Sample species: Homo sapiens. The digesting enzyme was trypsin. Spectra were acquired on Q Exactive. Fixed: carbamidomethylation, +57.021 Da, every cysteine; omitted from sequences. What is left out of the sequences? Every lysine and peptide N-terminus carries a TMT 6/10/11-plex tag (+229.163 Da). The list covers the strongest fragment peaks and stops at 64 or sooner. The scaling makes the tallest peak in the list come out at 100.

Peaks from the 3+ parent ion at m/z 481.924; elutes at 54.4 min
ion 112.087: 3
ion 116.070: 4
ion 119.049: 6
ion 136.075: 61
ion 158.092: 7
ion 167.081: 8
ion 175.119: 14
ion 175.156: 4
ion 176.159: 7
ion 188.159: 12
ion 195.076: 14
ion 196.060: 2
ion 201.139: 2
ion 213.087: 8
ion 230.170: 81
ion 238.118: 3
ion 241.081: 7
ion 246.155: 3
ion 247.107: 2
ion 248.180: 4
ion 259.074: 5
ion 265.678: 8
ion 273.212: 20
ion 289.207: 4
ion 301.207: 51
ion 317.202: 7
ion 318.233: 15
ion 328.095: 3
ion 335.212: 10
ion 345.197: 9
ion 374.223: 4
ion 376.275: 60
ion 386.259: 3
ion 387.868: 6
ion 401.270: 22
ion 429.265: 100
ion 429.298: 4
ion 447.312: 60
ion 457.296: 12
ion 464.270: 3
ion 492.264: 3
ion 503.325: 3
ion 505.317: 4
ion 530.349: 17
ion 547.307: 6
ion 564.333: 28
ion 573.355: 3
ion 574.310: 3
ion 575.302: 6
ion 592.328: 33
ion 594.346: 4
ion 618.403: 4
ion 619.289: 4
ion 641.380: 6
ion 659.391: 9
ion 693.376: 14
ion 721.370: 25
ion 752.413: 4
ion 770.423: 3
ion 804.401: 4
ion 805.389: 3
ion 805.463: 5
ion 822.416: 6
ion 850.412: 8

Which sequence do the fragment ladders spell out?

The precursor has m/z 481.924 and charge 3+, which gives a neutral mass of 1442.750 Da.

The y ladder begins at 19.018 (water plus a proton) and is read from the C-terminus:
y1 376.275: +357.257 = K(+229.16)
y2 447.312: +71.037 = A
y3 594.346: +147.034 = M(+15.99)
Last y -> MH+ (whole peptide): 849.41 = residues left unassigned

The b series goes from the N-terminus, and its starting value is a proton (1.007):
b1 301.207: +300.200 = A with the terminal +229.16
b2 429.265: +128.058 = Q
b3 592.328: +163.063 = Y
b4 721.370: +129.042 = E
b5 850.412: +129.042 = E
Remaining mass between the last b ion and MH+ - H2O: 575.33 = residues left unassigned

The matched peptide is AQYEEM(ox)AK, calculated mass 1442.748 Da.

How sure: near certain
Marked peaks: 136.075 [Y immonium] | 230.170 [whole tag] | 273.212 [a1] | 301.207 [b1] | 376.275 [y1] | 401.270 [a2] | 429.265 [b2] | 429.298 [y2-H2O] | 447.312 [y2] | 530.349 [y3-CH4SO] | 564.333 [a3] | 575.302 [b3-NH3] | 592.328 [b3] | 594.346 [y3] | 659.391 [y4-CH4SO] | 693.376 [a4] | 721.370 [b4] | 822.416 [a5] | 850.412 [b5]